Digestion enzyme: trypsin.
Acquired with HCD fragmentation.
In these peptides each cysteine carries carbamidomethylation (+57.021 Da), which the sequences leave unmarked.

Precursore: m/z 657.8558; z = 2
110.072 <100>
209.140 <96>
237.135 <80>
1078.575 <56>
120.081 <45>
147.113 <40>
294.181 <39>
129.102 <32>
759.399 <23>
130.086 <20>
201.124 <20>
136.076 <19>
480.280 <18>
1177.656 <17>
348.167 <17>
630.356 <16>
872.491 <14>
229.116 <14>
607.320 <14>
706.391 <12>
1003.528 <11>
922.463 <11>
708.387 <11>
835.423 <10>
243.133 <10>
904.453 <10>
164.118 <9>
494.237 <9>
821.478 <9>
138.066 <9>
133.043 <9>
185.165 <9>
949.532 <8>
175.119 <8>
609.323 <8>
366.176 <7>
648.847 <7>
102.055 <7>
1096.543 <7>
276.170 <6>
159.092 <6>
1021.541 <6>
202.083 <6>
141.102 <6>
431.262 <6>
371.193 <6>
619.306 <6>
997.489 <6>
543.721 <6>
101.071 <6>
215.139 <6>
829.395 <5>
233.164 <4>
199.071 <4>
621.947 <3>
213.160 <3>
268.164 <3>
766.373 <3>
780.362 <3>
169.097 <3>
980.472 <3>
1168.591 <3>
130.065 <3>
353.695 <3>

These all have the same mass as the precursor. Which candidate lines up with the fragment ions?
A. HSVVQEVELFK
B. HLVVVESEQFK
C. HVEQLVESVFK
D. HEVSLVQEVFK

C, sequence HVEQLVESVFK. Matched b and y fragment ions: 5 for A, 5 for B, 19 for C and 8 for D.

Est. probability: 0.99
Explained peaks: y1+ 147.113 | y2+ 294.181 | y4+ 480.280 | y5+ 609.323 | y6+ 708.387 | y7+ 821.478 | y8+ 949.532 | y9+ 1078.575 | y10+ 1177.656 | b2+ 237.135 | b3+ 366.176 | b4+ 494.237 | b5+ 607.320 | b6+ 706.391 | b6++ 353.695 | b7+ 835.423 | b8+ 922.463 | b9+ 1021.541 | b10+ 1168.591 | y1-H2O+ 129.102 | y1-NH3+ 130.086 | y2-H2O+ 276.170 | b3-H2O+ 348.167 | b8-H2O+ 904.453 | b9-H2O+ 1003.528 | a2+ 209.140 | parent-H2O++ 648.847 | internal LV-CO 185.165 | internal VE-CO 201.124 | internal LV 213.160 | internal VE 229.116 | internal EQL 371.193 | Q immonium 101.071 | E immonium 102.055 | H immonium 110.072 | F immonium 120.081